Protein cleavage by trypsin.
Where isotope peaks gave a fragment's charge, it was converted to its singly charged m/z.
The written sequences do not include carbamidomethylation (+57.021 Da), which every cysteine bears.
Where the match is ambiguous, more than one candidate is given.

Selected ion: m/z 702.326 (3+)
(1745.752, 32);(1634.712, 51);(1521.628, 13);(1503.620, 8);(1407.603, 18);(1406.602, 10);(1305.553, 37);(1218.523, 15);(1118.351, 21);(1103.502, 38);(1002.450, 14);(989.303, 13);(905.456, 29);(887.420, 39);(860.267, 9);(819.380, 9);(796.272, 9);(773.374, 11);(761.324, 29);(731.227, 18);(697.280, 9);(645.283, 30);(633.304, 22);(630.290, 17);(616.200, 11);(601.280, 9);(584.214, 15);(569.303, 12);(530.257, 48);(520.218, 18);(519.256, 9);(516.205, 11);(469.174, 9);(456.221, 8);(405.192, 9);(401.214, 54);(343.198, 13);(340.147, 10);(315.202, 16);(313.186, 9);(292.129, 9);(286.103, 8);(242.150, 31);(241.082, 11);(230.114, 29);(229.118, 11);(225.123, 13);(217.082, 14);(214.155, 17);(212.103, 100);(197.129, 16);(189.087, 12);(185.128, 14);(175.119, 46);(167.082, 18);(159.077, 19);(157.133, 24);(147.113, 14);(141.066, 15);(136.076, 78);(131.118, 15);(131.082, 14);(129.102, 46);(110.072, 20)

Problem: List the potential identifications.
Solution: ASALQLDTSDTDNKDEPER
Chance of being right: 99%

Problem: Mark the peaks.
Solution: y1 +R at 175.119 | y3 +PE at 401.214 | y4 +E at 530.257 | y5 +D at 645.283 | y6 +K at 773.374 | y11 at 1305.553 | y12 +T at 1406.602 | y13 +D at 1521.628 | y13²⁺ at 761.324 | y14 +L at 1634.712 | b2 +AS at 159.077 | b3 +A at 230.114 | b4 +L at 343.198 | y13-H2O at 1503.620 | y15-NH3 at 1745.752 | b2-H2O at 141.066 | b3-H2O at 212.103 | a2 at 131.082 | a4 at 315.202 | AL-CO internal at 157.133 | AL internal at 185.128 | TS internal at 189.087 | LQ-CO internal at 214.155 | DT internal at 217.082 | LD internal at 229.118 | LQ internal at 242.150 | ALQ internal at 313.186 | y12+i at 1407.603

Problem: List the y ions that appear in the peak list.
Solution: y1, y3, y4, y5, y6, y11, y12, y13 and y14.

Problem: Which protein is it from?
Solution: SFRICE_029916 (SFRICE_029916, A0A2H1WGV8, Spodoptera frugiperda), residues 11 to 29.

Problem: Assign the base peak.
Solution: The ion at m/z 212.103 is b3-H2O, corresponding to the first 3 residues (ASA), charge 1+ after loss of water.